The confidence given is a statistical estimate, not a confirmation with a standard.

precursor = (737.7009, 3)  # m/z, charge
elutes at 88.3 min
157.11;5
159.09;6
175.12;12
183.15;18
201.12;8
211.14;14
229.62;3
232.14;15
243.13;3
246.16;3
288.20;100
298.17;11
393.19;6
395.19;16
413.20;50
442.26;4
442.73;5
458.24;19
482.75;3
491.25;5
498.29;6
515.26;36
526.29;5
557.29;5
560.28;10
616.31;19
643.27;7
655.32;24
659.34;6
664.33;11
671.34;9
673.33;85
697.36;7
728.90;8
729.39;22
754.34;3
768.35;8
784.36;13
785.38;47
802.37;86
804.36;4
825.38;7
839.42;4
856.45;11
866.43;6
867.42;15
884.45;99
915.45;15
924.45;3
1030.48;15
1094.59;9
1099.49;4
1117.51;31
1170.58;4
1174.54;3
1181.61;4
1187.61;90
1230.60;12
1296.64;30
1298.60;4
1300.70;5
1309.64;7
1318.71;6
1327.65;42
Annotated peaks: y1 +R = 175.12; y2 +G = 232.14; y4 +PE = 458.24; y4²⁺ = 229.62; y5 +G = 515.26; y6 +T = 616.31; y7 +G = 673.33; y8 +E = 802.37; y9 +I = 915.45; y10 +D = 1030.48; y11 +S = 1117.51; y12 +L = 1230.60; y13 +P = 1327.65; y13²⁺ = 664.33; b4 = 442.26; b5 +D = 557.29; b6 +N = 671.34; b7 +N = 785.38; b7²⁺ = 393.19; b8 +V = 884.45; b8²⁺ = 442.73; b9²⁺ +P = 491.25; b10 +L = 1094.59; b11 +S = 1181.61; b12 +D = 1296.64; y1-H2O = 157.11; y8-H2O = 784.36; y11-H2O = 1099.49; y13-H2O = 1309.64; b7-NH3 = 768.35; b8-H2O = 866.43; b8-NH3 = 867.42; a8 = 856.45; internal-PL-CO = 183.15; internal-LS = 201.12; internal-PL = 211.14; internal-IE = 243.13; internal-PLS = 298.17; internal-PLSD = 413.20; internal-PLSDI = 526.29; internal-PLSDIE = 655.32
Possible peptides:
#1 KLAEDNNVPLSDIEGTGPEGR 0.99
Molecular formula: C92H151N27O36
Precursor mass error: -0.3 ppm
Bond coverage: 16 of 20
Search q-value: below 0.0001
Order taken from the database: K1-E4, P18-E19

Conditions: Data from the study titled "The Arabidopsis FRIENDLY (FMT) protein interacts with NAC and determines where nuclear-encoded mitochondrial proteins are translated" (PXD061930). The sample was prepared from Arabidopsis thaliana. Sample details: material: seedlings; time: 8 days growth, 6 h biotin labelling; medium: liquid medium; extract: streptavidin-purified biotinylated proteins, on-bead trypsin digest. Enzyme: trypsin. Data acquired on Q Exactive Plus.